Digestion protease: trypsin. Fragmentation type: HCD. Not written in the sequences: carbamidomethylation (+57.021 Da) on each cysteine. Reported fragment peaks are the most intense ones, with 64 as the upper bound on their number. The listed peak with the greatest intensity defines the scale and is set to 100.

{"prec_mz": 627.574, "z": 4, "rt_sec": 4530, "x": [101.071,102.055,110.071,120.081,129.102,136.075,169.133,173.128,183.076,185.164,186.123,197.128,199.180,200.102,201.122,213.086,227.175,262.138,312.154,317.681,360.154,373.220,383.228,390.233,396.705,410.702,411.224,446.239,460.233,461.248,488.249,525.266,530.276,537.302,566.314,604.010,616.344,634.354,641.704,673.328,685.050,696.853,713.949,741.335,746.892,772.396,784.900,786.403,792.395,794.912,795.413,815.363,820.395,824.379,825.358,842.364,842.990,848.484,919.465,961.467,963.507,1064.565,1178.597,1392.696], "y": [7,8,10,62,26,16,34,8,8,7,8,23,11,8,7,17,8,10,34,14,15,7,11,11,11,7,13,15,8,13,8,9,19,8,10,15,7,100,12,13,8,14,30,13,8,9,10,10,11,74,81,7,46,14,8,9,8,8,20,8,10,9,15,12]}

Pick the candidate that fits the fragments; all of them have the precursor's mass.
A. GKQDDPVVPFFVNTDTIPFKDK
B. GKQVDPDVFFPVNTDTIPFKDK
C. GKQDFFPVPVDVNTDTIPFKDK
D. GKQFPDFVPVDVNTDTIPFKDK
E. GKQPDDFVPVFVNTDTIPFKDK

Option: D; peptide: GKQFPDFVPVDVNTDTIPFKDK. Number of matched b and y ions: 11 for A, 10 for B, 18 for C, 20 for D and 10 for E.

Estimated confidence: 99%
Ions assigned: 262.138: y_2 +DK, 390.233: y_3 +K, 537.302: y_4 +F, 634.354: y_5 +P, 317.681: y_5^2, 848.484: y_7 +TI, 963.507: y_8 +D, 1064.565: y_9 +T, 1178.597: y_10 +N, 1392.696: y_12 +DV, 696.853: y_12^2, 794.912: y_14^2 +PV, 530.276: y_14^3, 186.123: b_2 +GK, 461.248: b_4 +QF, 673.328: b_6 +PD, 820.395: b_7 +F, 410.702: b_7^2, 919.465: b_8 +V, 460.233: b_8^2, 129.102: y_1-H2O, 616.344: y_5-H2O, 786.403: y_14-NH3^2, 169.133: int(VP-CO), 197.128: int(VP), 213.086: int(PD), 312.154: int(PVD), 360.154: int(FPD), 373.220: int(PFK), 411.224: int(VPVD), 488.249: int(PFKD), 525.266: int(PVDVN), 101.071: immonium Q, 120.081: immonium F, 795.413: y_14^2+i